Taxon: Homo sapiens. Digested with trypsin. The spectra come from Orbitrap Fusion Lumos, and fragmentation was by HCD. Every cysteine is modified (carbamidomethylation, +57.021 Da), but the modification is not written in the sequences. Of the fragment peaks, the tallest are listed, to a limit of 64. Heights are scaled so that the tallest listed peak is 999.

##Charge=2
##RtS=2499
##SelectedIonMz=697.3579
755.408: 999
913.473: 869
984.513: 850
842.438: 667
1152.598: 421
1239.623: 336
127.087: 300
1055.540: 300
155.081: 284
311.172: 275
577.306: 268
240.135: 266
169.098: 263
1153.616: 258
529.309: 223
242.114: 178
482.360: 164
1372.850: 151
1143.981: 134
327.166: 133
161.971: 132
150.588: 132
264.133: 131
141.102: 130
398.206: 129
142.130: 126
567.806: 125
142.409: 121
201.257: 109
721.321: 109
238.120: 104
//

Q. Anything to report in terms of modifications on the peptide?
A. None.

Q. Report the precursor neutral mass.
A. 1392.701 Da, obtained as 2 × (m/z − 1.00728).

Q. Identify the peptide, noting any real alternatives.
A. GPSPAAASPEGSPLR [high]

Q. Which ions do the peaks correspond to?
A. 529.309 -> y5; 755.408 -> y7; 842.438 -> y8; 913.473 -> y9; 984.513 -> y10; 1055.540 -> y11; 1152.598 -> y12; 1239.623 -> y13; 155.081 -> b2; 242.114 -> b3; 567.806 -> y12-H2O++; 127.087 -> a2; 141.102 -> int. PA-CO; 169.098 -> int. PA; 240.135 -> int. PAA; 311.172 -> int. PAAA; 327.166 -> int. SPAA; 398.206 -> int. PAAAS

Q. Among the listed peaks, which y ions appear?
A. y5, y7, y8, y9, y10, y11, y12 and y13.